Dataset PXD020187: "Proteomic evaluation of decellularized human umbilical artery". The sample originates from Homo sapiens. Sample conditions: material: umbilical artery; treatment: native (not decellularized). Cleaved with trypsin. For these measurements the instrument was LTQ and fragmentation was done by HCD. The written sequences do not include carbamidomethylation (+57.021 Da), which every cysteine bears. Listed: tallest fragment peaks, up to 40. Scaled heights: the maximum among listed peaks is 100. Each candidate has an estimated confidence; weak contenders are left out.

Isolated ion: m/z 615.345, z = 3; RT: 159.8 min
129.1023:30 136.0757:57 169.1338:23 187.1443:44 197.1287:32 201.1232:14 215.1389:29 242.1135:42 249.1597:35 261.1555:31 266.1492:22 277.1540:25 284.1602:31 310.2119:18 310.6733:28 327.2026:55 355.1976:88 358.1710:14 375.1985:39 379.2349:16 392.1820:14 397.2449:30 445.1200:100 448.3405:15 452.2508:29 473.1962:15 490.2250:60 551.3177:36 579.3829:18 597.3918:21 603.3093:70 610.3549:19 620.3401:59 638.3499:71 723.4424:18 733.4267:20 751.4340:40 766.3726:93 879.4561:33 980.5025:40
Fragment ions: y2 261.1555, y3 375.1985, y4 490.2250, y5 603.3093, y6 766.3726, y7 879.4561, y8 980.5025, b3 242.1135, b4 355.1976, b5 452.2508, b6 551.3177, b7 638.3499, b8 751.4340, y1-H2O 129.1023, y3-NH3 358.1710, y4-NH3 473.1962, b7-H2O 620.3401, b8-H2O 733.4267, a4 327.2026, a7 610.3549, a8 723.4424, int. PV-CO 169.1338, int. LT-CO 187.1443, int. PV 197.1287, int. SL 201.1232, int. LT 215.1389, int. LY-CO 249.1597, int. PVS-H2O 266.1492, int. LY 277.1540, int. PVS 284.1602, int. LPV 310.2119, int. YLD 392.1820, int. LPVS 397.2449, imm(Y) 136.0757
First choice: PSGLPVSLLTLYLDNNK
Probability correct: 99%
Alternative assignments: nothing close
PTMs: none
Calculated monoisotopic mass: 1843.0091 Da
Bond coverage: 13 of 16
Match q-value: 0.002
Protein match: Lumican (LUM, P51884)
Residues: 200-216
Species: Homo sapiens
Neutral mass: 1843.013 Da